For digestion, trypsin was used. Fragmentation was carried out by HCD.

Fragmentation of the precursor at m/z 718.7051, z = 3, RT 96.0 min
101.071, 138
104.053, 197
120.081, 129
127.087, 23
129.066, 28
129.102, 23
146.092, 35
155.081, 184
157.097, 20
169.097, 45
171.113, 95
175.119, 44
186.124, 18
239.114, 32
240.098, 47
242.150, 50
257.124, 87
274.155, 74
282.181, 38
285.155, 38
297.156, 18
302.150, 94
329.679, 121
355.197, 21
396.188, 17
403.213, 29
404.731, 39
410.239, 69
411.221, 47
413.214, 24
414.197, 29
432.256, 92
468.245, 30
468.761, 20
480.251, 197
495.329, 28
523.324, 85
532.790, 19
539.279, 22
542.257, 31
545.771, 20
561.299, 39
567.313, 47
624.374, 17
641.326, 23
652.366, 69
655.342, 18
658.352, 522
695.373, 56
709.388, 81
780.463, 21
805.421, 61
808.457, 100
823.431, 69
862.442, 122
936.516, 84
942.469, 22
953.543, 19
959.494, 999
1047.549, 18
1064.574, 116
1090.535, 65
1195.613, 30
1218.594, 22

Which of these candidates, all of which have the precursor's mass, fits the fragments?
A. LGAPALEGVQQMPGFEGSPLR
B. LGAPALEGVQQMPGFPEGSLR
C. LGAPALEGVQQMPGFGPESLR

LGAPALEGVQQMPGFPEGSLR (B). Matching b and y ions: 21 for A, 23 for B and 21 for C.

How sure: high, 99%
Peak labels: 175.119: y1; 432.256: y4; 561.299: y5; 658.352: y6; 329.679: y6^2+; 805.421: y7; 403.213: y7^2+; 862.442: y8; 959.494: y9; 480.251: y9^2+; 1090.535: y10; 545.771: y10^2+; 1218.594: y11; 171.113: b2; 242.150: b3; 410.239: b5; 523.324: b6; 652.366: b7; 709.388: b8; 808.457: b9; 936.516: b10; 1064.574: b11; 1195.613: b12; 641.326: y6-17; 942.469: y9-17; 1047.549: b11-17; 495.329: a6; 624.374: a7; 780.463: a9; 127.087: int. PG-28; 129.066: int. GA; 129.102: int. GV-28; 155.081: int. PG; 157.097: int. GV; 169.097: int. AP; 257.124: int. QQ; 282.181: int. PAL; 285.155: int. GVQ; 297.156: int. GAPA; 302.150: int. PGF; 411.221: int. PALE; 413.214: int. GVQQ; 414.197: int. EGVQ; 468.245: int. PALEG; 567.313: int. PALEGV; 101.071: imm(Q); 104.053: imm(M); 120.081: imm(F)